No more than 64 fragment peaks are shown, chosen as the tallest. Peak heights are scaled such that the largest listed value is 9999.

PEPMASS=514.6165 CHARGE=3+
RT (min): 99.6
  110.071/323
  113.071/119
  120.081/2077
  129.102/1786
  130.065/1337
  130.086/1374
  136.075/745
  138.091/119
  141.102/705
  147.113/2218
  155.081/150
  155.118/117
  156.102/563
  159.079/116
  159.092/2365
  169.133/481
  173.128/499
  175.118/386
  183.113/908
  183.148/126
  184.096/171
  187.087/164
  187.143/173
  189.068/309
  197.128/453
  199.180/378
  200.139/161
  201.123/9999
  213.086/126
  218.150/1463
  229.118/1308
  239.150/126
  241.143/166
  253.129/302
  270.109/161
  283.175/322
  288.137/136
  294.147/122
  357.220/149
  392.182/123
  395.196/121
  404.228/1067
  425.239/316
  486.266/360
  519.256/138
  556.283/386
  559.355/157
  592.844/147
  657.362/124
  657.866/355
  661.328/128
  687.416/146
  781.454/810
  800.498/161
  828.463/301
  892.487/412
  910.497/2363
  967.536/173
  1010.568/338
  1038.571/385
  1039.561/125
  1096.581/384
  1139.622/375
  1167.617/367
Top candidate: DLETVRPVIDWAK, probability 99%
Modifications: none | Molecular formula: C70H112N18O21 | Monoisotopic mass: 1540.8249 Da | Precursor neutral mass: 1540.828 Da
Interpreted peaks: y1-H2O = 129.102, y1-NH3 = 130.086, y1 = 147.113, imm W = 159.092, internal-PV-CO = 169.133, internal-PV = 197.128, y2-H2O = 200.139, a2 = 201.123, y2 = 218.150, b2 = 229.118, y3 = 404.228, internal-PVID = 425.239, internal-ETVR = 486.266, y4 = 519.256, y10++ = 592.844, y11++ = 657.362, y7 = 828.463, b8-H2O = 892.487, b8 = 910.497, y8-NH3 = 967.536

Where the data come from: Taxonomy: Glycine max. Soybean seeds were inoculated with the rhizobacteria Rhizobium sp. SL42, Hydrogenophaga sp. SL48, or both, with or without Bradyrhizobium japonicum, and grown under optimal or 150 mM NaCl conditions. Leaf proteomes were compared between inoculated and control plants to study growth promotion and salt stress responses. Experimental condition: material: leaf; setting: growth chamber, vermiculite; time: 28 days after planting. The protease used was trypsin. These spectra were measured on Q Exactive HF.